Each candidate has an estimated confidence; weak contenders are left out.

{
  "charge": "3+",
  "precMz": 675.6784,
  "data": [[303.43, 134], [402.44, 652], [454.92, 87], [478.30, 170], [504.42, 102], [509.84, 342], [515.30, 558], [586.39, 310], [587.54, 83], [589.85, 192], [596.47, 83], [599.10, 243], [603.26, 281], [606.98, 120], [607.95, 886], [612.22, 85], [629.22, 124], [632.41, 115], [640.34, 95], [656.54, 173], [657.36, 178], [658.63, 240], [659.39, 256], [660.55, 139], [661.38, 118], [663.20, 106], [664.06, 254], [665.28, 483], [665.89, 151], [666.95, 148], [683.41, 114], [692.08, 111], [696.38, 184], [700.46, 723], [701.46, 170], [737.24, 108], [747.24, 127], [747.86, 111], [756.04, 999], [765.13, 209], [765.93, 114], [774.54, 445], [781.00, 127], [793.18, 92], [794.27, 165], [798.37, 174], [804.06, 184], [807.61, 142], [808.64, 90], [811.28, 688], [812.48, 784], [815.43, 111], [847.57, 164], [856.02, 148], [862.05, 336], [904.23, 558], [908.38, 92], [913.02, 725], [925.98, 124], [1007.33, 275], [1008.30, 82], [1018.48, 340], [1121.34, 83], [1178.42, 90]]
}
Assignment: TVNYFADPVNGFNAIVQR, high, 99%
Elemental formula: C92H137N25O27
Share of listed intensity explained: 70%
Organism: Bemisia tabaci
Measured neutral mass: 2024.013 Da
Annotated peaks:
m/z 402.44: y3
m/z 515.30: y4
m/z 586.39: y5
m/z 700.46: y6
m/z 847.57: y7
m/z 1018.48: y9
m/z 509.84: y9^2
m/z 607.95: y11^2
m/z 665.28: y12^2
m/z 774.54: y14^2
m/z 856.02: y15^2
m/z 913.02: y16^2
m/z 478.30: b4
m/z 696.38: b6
m/z 811.28: b7
m/z 908.38: b8
m/z 1007.33: b9
m/z 504.42: b9^2
m/z 1121.34: b10
m/z 1178.42: b11
m/z 589.85: b11^2
m/z 663.20: b12^2
m/z 756.04: b14^2
m/z 812.48: b15^2
m/z 862.05: b16^2
m/z 925.98: b17^2
m/z 683.41: y6-NH3
m/z 794.27: b7-NH3
m/z 904.23: y8 or y16-H2O^2
m/z 587.54: y5 iso1
m/z 701.46: y6 iso1
m/z 1008.30: b9 iso1

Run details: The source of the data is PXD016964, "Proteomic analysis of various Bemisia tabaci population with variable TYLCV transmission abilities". Sample from Bemisia tabaci. Recorded for this sample: material: whole adult insects; medium: cotton seedlings. The digesting enzyme was trypsin. MS used: LTQ Orbitrap Velos. Fragment tolerance: 0.5 m/z.